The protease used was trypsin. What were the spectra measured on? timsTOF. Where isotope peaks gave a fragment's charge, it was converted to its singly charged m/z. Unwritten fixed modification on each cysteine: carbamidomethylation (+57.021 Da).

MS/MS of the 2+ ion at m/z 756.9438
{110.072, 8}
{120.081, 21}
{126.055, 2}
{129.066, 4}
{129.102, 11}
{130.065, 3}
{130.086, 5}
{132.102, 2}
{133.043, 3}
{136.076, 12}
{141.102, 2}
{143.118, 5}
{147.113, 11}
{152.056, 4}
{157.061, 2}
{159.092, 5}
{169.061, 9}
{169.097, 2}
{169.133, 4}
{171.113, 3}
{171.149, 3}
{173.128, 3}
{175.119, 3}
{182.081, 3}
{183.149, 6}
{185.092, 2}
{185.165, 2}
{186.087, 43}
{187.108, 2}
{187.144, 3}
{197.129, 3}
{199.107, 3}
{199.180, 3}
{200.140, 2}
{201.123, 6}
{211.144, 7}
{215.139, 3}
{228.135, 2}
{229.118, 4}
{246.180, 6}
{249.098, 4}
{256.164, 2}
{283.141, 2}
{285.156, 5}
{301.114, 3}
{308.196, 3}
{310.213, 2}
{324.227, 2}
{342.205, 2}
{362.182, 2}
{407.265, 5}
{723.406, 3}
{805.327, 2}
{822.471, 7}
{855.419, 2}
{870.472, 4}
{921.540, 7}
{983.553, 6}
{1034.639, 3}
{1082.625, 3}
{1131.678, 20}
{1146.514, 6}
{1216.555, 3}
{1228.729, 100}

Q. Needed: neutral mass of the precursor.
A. 1511.873 Da, which is the difference m/z − 1.00728 multiplied by 2.

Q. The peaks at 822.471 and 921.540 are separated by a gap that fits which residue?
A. The gap comes to 99.069. The residue that fits is valine (V), residue mass 99.068.

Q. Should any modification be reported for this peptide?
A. Nope.

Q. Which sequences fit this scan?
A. GQVPPLVTTNFLVK - confident

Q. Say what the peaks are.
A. immonium F at 120.081, y1-H2O at 129.102, y1-NH3 at 130.086, y1 at 147.113, b2-NH3 at 169.061, internal-VP-CO at 169.133, internal-VT-CO at 173.128, internal-PL-CO at 183.149, b2 at 186.087, internal-VP at 197.129, internal-QV-CO at 200.140, internal-VT at 201.123, internal-PL at 211.144, internal-QV at 228.135, y2 at 246.180, b3 at 285.156, internal-PPL at 308.196, internal-PLV at 310.213, internal-VPPL at 407.265, y7 at 822.471, y8 at 921.540, y10 at 1131.678, y11 at 1228.729

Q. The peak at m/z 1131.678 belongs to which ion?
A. Peak m/z 1131.678 -> y10: the last 10 residues (PLVTTNFLVK), charge 1+.

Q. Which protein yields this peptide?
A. SEC24 homolog C, COPII coat complex component (Sec24c, G3X972), residues 353 to 366.

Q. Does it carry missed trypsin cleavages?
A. Count: 0.